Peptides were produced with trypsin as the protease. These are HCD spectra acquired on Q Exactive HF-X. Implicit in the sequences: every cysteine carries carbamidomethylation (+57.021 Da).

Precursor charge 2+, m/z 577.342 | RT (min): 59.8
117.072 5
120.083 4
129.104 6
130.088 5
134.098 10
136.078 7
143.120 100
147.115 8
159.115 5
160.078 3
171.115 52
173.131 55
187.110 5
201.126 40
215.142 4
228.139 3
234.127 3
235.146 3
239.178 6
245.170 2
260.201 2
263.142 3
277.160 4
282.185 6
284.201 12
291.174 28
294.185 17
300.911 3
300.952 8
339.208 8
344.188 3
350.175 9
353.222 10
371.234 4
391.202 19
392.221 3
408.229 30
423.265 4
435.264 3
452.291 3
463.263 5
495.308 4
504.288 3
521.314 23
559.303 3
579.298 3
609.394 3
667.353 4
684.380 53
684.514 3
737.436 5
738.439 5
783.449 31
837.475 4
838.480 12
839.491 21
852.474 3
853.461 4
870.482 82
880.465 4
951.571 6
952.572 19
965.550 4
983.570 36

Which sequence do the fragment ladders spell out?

The precursor is at m/z 577.342, its charge is 2+, and its neutral mass is 1152.669 Da.

y fragments, read from the C-terminus, starting with one water and one proton (19.018):
y1 147.115: +128.097 = K
y2 294.185: +147.070 = F
y3 408.229: +114.044 = N
y4 521.314: +113.085 = L/I
y5 684.380: +163.066 = Y
y6 783.449: +99.069 = V
y7 870.482: +87.033 = S
y8 983.570: +113.088 = L/I
MH+ - last y ion: 170.11 = possibly A + V, or G + L/I (order not shown)

b series, N-terminal residue first, counted from a proton (1.007):
b2 171.115: +170.108 = possibly A + V, or G + L/I (order not shown)
b3 284.201: +113.086 = L/I
b4 371.234: +87.033 = S

Combined: <170.108>LSVYLNFK. These steps give only the mass of each gap. Each L may be isoleucine.

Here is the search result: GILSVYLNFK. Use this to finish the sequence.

- GI: calculated 170.106, observed 170.108
Its calculated mass is 1152.654 Da, and the precursor gives 1152.669.

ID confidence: 99%
What each peak is: Imm-F 120.083, y1-18 129.104, y1-17 130.088, Imm-Y 136.078, a2 143.120, y1 147.115, internal SV-28 159.115, b2 171.115, internal LS-28 173.131, internal SV 187.110, internal LS 201.126, internal LN 228.139, internal VY-28 235.146, internal VY 263.142, y2-17 277.160, b3 284.201, y2 294.185, internal SVY 350.175, b4-18 353.222, b4 371.234, y3-17 391.202, y3 408.229, b5-18 452.291, internal LSVY 463.263, y4-17 504.288, y4 521.314, y5-17 667.353, y5 684.380, y6 783.449, y7-18 852.474, y7-17 853.461, y7 870.482, y8-18 965.550, y8 983.570